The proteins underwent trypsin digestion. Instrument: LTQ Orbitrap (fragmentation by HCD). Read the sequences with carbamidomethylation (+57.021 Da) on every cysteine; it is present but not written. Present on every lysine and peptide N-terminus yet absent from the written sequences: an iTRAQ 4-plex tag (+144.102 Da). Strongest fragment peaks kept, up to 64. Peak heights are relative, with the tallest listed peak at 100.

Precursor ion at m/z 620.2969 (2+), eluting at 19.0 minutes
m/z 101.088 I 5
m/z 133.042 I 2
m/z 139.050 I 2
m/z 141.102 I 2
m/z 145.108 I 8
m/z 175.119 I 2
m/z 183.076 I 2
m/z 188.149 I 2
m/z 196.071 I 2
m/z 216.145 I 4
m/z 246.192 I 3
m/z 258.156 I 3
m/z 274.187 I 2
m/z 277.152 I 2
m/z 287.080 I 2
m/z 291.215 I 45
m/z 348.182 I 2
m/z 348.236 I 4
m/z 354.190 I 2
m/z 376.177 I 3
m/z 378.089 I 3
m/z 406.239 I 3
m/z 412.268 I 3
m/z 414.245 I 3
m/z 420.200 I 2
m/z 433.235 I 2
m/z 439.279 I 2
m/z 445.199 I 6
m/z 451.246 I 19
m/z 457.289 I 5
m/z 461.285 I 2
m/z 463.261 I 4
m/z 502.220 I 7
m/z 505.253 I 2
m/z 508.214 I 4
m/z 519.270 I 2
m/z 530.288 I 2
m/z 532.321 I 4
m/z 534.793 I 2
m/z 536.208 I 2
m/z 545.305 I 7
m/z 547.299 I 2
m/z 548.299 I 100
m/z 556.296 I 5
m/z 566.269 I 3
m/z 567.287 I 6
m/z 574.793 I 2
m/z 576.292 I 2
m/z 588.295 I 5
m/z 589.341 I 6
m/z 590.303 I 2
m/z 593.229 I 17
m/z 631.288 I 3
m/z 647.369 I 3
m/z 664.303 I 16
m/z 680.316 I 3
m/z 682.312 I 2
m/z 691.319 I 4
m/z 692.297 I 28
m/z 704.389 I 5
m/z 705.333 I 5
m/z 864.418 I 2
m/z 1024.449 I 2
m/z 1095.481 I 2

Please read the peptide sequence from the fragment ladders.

A precursor at m/z 620.2969 with charge 2+ means a neutral mass of 1238.579 Da.

Beginning at water plus a proton (19.018), read the y ions from the C-terminus:
y1 291.215: +272.197 = K(+144.10)
y2 451.246: +160.031 = C(+57.02)
y3 548.299: +97.053 = P
y4 647.369: +99.070 = V
y5 704.389: +57.020 = G
y6 864.418: +160.029 = C(+57.02)
y7 1024.449: +160.031 = C(+57.02)
Difference between MH+ and the last y ion: 215.14 = A with the terminal +144.10

b series, N-terminal residue first, counted from a proton (1.007):
b1 216.145: +215.138 = A with the terminal +144.10
b2 376.177: +160.032 = C(+57.02)
b3 536.208: +160.031 = C(+57.02)
b4 593.229: +57.021 = G
b5 692.297: +99.068 = V
End of the b ladder to MH+ - H2O: 529.28 = a stretch that the mass alone does not identify

Match: ACCGVPCK, calculated mass 1238.581 Da.

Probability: 99%
Assigned peaks: 133.042 = immonium C(cam), 145.108 = intact tag, 188.149 = a1, 216.145 = b1, 274.187 = y1-NH3, 291.215 = y1, 348.182 = a2, 376.177 = b2, 378.089 = CCG internal, 433.235 = y2-H2O, 451.246 = y2, 508.214 = a3, 530.288 = y3-H2O, 536.208 = b3, 548.299 = y3, 593.229 = b4, 647.369 = y4, 664.303 = a5, 692.297 = b5, 704.389 = y5, 864.418 = y6, 1024.449 = y7